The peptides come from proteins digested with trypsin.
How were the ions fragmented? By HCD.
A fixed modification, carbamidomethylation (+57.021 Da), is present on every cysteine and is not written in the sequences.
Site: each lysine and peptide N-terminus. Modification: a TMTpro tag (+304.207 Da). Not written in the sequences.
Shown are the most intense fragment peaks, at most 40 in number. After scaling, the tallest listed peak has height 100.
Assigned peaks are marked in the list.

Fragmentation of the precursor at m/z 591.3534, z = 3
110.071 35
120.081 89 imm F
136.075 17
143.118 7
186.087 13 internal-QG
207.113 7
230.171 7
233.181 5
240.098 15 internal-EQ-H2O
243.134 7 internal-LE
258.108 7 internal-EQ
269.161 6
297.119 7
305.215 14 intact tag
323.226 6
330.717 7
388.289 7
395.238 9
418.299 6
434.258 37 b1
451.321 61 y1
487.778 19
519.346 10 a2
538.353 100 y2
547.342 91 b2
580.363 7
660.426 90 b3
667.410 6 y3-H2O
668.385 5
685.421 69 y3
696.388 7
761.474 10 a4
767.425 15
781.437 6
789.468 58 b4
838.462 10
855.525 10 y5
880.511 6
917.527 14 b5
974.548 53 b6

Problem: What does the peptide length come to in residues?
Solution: 10 residues long.

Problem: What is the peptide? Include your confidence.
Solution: EILEQGLFSK - 0.99

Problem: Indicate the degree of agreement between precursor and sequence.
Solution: The error is +0.4 ppm relative to the theoretical m/z of 591.3532.

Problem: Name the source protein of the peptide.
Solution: Protein HTATIP2 (HTATIP2, Q9BUP3), residues 37 to 46.